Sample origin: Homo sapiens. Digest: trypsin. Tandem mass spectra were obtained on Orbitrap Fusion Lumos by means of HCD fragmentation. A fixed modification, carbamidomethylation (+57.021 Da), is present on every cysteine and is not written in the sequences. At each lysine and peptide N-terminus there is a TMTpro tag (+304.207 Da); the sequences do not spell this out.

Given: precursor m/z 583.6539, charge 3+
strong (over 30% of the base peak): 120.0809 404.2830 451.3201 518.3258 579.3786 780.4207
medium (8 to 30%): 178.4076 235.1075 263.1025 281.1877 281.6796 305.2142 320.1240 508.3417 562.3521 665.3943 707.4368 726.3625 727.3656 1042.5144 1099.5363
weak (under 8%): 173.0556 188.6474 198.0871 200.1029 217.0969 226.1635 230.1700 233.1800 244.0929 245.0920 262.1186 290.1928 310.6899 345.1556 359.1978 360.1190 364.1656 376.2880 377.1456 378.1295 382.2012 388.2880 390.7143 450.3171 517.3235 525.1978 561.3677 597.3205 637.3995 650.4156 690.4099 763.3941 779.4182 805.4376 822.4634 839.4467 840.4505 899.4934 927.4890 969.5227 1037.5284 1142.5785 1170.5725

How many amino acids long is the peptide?
Its length is 10 residues.

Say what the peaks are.
120.0809 Imm-F; 173.0556 int(DG); 200.1029 int(AQ); 226.1635 y1(2+); 235.1075 int(FD-CO); 244.0929 int(DGA); 262.1186 int(NF); 263.1025 int(FD); 281.6796 y2-NH3(2+); 290.1928 y2(2+); 305.2142 cleaved tag; 320.1240 int(FDG); 376.2880 a1; 377.1456 int(NFD); 378.1295 int(DFD); 404.2830 b1; 451.3201 y1; 518.3258 b2; 525.1978 int(FDFD); 561.3677 y2-H2O; 562.3521 y2-NH3; 579.3786 y2; 637.3995 a3; 650.4156 y3; 665.3943 b3; 690.4099 y4-NH3; 707.4368 y4; 763.3941 b4-NH3; 780.4207 b4; 805.4376 y5-NH3; 822.4634 y5; 899.4934 a5; 927.4890 b5; 1042.5144 b6; 1099.5363 b7; 1142.5785 a8; 1170.5725 b8

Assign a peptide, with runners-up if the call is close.
VNFDFDGAQK - 99%

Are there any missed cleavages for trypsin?
No missed cleavages.

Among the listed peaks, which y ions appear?
y1, y2, y3, y4 and y5.

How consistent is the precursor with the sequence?
The error is +0.5 ppm relative to the theoretical m/z of 583.6536.